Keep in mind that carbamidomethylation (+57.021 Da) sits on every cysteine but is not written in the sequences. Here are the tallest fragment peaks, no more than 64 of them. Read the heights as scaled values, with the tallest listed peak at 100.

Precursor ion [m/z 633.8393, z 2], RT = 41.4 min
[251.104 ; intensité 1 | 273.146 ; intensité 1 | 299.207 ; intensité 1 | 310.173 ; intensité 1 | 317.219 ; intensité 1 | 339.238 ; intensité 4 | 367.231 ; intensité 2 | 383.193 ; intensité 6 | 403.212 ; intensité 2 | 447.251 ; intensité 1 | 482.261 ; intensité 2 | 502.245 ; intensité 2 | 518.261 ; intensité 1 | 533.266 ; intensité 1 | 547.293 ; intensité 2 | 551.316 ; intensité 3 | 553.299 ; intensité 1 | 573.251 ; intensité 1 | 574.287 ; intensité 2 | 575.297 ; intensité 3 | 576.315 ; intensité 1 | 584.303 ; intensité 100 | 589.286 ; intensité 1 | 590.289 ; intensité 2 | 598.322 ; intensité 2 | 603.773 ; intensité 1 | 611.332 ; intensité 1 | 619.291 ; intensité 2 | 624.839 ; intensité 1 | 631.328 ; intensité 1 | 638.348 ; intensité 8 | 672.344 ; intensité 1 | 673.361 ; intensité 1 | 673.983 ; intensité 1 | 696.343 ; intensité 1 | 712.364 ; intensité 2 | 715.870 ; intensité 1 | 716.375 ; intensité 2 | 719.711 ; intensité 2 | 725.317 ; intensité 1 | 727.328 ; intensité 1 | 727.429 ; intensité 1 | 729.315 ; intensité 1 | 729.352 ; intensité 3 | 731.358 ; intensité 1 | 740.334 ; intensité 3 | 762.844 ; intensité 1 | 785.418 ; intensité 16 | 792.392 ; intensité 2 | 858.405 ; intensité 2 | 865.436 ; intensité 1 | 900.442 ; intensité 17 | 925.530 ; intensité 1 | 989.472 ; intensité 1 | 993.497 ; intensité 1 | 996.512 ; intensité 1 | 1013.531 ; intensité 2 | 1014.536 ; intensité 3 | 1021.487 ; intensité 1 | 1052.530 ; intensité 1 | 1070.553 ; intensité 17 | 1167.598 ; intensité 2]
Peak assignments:
m/z 317.219: y3
m/z 551.316: y5
m/z 638.348: y6
m/z 785.418: y7
m/z 900.442: y8
m/z 1013.531: y9
m/z 1070.553: y10
m/z 1167.598: y11
m/z 584.303: y11^2+
m/z 367.231: b4
m/z 482.261: b5
m/z 299.207: y3-H2O
m/z 996.512: y9-NH3
m/z 1052.530: y10-H2O
m/z 575.297: y11-H2O^2+
m/z 989.472: b10-H2O
m/z 339.238: a4
m/z 624.839: p-H2O^2+
m/z 383.193: int. PGLD
m/z 1014.536: y9 isotope
Best hit: VPGLDFSFSGLK [very strong, 99%]
Calculated monoisotopic mass: 1265.6656 Da
Precursor mass error: -1.2 ppm
Bond coverage: 8 of 11
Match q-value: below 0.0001
Protein match: tRNA N6-adenosine threonylcarbamoyltransferase (tsaD, A0AAC9D3Z4)
Residues: 208-219

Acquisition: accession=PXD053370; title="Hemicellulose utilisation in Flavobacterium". The sample material stems from Flavobacterium sp. F52. Recorded for this sample: strain: DSM2064 (UW101); material: whole cells; medium: minimal A medium with xyloglucan. Protein digestion was performed with trypsin. The peptides were measured on Orbitrap Fusion.